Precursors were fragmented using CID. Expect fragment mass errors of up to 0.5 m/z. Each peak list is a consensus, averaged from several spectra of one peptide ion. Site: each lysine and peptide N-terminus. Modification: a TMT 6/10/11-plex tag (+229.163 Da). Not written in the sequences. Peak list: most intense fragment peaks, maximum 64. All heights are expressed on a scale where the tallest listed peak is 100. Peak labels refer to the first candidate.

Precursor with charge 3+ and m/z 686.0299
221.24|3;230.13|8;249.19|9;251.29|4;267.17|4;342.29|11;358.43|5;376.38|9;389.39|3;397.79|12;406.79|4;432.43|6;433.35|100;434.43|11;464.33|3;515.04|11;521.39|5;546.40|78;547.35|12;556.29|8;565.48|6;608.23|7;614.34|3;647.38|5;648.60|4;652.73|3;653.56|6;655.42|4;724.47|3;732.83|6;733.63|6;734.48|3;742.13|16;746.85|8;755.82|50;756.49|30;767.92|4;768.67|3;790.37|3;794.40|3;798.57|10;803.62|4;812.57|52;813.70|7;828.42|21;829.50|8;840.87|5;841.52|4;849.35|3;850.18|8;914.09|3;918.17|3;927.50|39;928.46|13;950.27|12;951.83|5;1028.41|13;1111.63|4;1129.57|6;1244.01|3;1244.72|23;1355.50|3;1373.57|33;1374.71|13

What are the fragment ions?
376.38 -> y1 +K | 433.35 -> y2 +G | 546.40 -> y3 +L | 342.29 -> y4^2+ +H | 406.79 -> y5^2+ +E | 850.18 -> y13^2+ | 521.39 -> b2 +QY | 608.23 -> b3 +S | 828.42 -> b5 +GY | 1244.72 -> b9 | 1373.57 -> b10 +E | 755.82 -> b11^2+ +H | 794.40 -> y5-H2O | 647.38 -> b4-H2O | 746.85 -> b11-H2O^2+ | 515.04 -> y7^2+ or b7^2+ | 556.29 -> b8-H2O^2+ or y8-H2O^2+ | 812.57 -> y5 or b12^2+ | 927.50 -> y6 or b6 | 1028.41 -> b7 or y7 | 434.43 -> y2 iso1 | 547.35 -> y3 iso1 | 829.50 -> b5 iso1 | 1374.71 -> b10 iso1

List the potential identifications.
1. QYSGYVTTDEHLGK - 99%

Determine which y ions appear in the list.
y1, y2, y3, y4, y5 and y13.

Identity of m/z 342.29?
The ion y4^2+ gives the peak at m/z 342.29; it corresponds to the last 4 residues (HLGK), charge 2+.